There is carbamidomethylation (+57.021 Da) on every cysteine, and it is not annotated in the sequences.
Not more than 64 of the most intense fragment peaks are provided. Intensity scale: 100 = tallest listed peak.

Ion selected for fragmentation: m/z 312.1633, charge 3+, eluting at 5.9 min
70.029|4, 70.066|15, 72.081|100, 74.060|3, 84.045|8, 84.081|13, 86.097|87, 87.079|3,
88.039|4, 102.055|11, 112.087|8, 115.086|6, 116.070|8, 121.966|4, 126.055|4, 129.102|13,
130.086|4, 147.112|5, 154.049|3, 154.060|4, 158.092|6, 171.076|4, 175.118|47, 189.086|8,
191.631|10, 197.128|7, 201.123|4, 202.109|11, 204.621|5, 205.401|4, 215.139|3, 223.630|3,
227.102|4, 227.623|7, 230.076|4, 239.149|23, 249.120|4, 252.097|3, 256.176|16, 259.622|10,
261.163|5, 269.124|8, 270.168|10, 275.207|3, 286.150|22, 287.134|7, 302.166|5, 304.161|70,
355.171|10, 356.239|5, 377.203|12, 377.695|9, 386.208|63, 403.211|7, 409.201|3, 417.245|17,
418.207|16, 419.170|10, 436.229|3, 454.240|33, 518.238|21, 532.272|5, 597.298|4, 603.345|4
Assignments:
m/z 175.118: y1 +R
m/z 304.161: y2 +E
m/z 417.245: y3 +L
m/z 532.272: y4 +D
m/z 418.207: y6 2+ +RM[+15.9949]
m/z 256.176: b2 +VR
m/z 403.211: b3 +M[+15.9949]
m/z 202.109: b3 2+
m/z 518.238: b4 +D
m/z 259.622: b4 2+
m/z 158.092: y1-NH3
m/z 286.150: y2-H2O
m/z 287.134: y2-NH3
m/z 386.208: y6-CH4SO 2+
m/z 409.201: y6-H2O 2+
m/z 239.149: b2-NH3
m/z 454.240: b4-CH4SO
m/z 419.170: int(RM[+15.9949]D)
m/z 72.081: Imm-V
m/z 84.045: Imm-E-H2O
m/z 86.097: Imm-L/I
m/z 88.039: Imm-D
m/z 102.055: Imm-E
m/z 112.087: Imm-R-NH3
ID: VRM[+15.9949]DLER
Estimated probability: 0.99
Not ruled out: nothing close
Chemical formula: C37H67N13O13S | Calculated mass: 933.4702 Da | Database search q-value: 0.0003 | Neutral mass: 933.468 Da | Stretches of unproven order: none

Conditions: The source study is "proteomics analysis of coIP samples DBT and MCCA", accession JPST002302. organism=Mus musculus. Proteolysis was carried out with trypsin. Note that the data were acquired on Q Exactive with HCD fragmentation.